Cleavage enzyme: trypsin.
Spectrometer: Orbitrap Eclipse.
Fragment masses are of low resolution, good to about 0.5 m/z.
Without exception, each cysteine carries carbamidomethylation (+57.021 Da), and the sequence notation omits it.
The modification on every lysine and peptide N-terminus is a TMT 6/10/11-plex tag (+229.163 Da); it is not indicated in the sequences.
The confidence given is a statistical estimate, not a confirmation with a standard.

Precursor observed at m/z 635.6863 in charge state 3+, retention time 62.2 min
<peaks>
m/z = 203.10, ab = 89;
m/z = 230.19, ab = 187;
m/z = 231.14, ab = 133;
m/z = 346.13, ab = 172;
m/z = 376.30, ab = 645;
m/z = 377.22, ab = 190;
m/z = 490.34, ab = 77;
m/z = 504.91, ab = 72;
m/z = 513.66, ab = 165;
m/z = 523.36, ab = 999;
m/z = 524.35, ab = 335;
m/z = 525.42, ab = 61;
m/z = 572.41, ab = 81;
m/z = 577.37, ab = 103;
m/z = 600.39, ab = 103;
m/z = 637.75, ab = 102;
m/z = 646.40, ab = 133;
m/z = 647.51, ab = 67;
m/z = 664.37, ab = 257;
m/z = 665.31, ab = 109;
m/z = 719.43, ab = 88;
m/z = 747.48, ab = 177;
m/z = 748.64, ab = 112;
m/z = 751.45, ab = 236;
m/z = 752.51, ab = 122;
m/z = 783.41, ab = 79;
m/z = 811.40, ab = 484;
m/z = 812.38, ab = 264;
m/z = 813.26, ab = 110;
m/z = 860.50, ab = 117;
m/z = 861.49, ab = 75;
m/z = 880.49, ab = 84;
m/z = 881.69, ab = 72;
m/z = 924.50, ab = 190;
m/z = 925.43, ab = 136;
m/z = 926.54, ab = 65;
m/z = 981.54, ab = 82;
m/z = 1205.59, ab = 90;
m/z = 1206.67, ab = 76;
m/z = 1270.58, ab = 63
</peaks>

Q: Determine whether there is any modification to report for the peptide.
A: Yes, the peptide is modified: oxidation on M1.

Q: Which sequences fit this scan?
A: M(+15.99)LSSFLTEDLFK
Confidence in the match: very strong

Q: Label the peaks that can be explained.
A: 376.30 (y1) | 490.34 (b2) | 513.66 (b7^2+) | 523.36 (y2) | 524.35 (y2 isotope) | 577.37 (b3) | 646.40 (b4-H2O) | 647.51 (b4-H2O isotope) | 664.37 (b4) | 665.31 (b4 isotope) | 751.45 (y4) | 752.51 (y4 isotope) | 783.41 (a5) | 811.40 (b5) | 812.38 (b5 isotope) | 880.49 (y5) | 924.50 (b6) | 925.43 (b6 isotope) | 981.54 (y6)

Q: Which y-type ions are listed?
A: y1, y2, y4, y5 and y6.

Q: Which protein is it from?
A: Aminopeptidase N (Anpep, P97449), residues 485 to 496.